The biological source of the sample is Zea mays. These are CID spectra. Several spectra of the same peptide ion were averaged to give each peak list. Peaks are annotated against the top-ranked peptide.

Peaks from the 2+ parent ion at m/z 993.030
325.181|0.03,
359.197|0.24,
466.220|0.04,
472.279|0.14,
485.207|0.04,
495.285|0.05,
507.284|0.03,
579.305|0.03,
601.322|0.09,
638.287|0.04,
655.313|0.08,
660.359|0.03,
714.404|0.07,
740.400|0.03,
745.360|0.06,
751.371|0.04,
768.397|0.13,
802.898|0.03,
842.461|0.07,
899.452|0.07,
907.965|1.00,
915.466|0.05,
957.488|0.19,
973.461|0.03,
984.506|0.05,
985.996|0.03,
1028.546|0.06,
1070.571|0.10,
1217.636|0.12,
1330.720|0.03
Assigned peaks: y_3 +PSR 359.197; y_4 +L 472.279; y_5 +E 601.322; y_6 +L 714.404; y_7 +Q 842.461; y_8 +D 957.488; y_9 +I 1070.571; y_10 +F 1217.636; y_11 +I 1330.720; y_13^2 +NC(cam) 802.898; y_15^2 +PL 907.965; b_5 495.285; b_6 +C(cam) 655.313; b_7 +I 768.397; b_8 +F 915.466; b_9 +I 1028.546; y_15-NH3^2 899.452; b_6-NH3 638.287; b_7-NH3 751.371; a_7 740.400; prec-NH3^2 984.506; int(PLN) 325.181; int(PLNC(cam)) 485.207; int(PLNC(cam)IF) 745.360
Best match: GIPLNC(cam)IFIDQLELPSR
Reliability: 0.99
Close rivals: none in contention
Molecular formula: C89H145N23O26S
Monoisotopic mass: 1984.0452 Da
Explained intensity: 94%
Cleavages seen: 12 of 16